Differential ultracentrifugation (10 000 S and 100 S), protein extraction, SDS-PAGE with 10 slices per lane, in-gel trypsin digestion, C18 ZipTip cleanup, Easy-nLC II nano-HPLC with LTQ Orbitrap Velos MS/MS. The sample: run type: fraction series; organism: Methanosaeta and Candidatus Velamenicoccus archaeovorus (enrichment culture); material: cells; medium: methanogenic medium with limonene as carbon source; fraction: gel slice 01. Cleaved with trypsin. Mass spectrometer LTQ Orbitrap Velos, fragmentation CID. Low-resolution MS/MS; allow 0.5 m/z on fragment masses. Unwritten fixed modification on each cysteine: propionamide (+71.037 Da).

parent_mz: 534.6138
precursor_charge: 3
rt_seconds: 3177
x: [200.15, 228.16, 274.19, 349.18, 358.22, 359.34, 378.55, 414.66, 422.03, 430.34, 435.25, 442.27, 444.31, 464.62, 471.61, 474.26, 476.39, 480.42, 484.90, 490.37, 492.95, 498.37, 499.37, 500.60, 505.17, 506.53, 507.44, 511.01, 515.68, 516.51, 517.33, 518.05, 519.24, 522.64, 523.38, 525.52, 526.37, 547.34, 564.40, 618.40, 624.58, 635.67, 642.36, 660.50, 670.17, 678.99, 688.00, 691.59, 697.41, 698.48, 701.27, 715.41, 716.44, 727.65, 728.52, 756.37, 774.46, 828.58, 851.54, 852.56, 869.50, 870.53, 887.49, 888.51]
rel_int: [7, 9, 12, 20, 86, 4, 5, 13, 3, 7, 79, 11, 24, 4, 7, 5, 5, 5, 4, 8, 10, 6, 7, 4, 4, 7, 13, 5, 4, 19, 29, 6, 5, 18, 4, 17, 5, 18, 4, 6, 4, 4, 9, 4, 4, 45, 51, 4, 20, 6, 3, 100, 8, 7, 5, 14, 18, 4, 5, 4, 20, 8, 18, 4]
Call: NISWTATLPAGTDVR
Estimated confidence: confident
Other candidates: n/a
PTMs: none
Chemical formula: C70H112N20O23
Precursor mass error: -0.8 ppm
Explained intensity: 69%
Bond coverage: 7 of 14
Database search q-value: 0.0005
Observed mass: 1600.820 Da
Residues whose order the peaks leave open: N1-I2, S3-T7, T12-D13, V14-R15
Interpreted peaks:
- 715.41: y7
- 358.22: y7(2+)
- 435.25: b8-H2O(2+)
- 688.00: y13(2+)
- 678.99: y13-H2O(2+)
- 444.31: b8(2+)
- 869.50: b8-H2O
- 349.18: y7-H2O(2+)
- 697.41: y7-H2O
- 547.34: y5
- 774.46: b7
- 887.49: b8
- 756.37: b7-H2O
- 414.66: y8(2+)
- 274.19: y2
- 492.95: b9(2+)
- 228.16: b2
- 490.37: y4
- 716.44: y7 isotope
- 870.53: b8-H2O isotope
- 200.15: a2
- 618.40: y6
- 698.48: y7-H2O isotope
- 888.51: b8 isotope
- 828.58: y8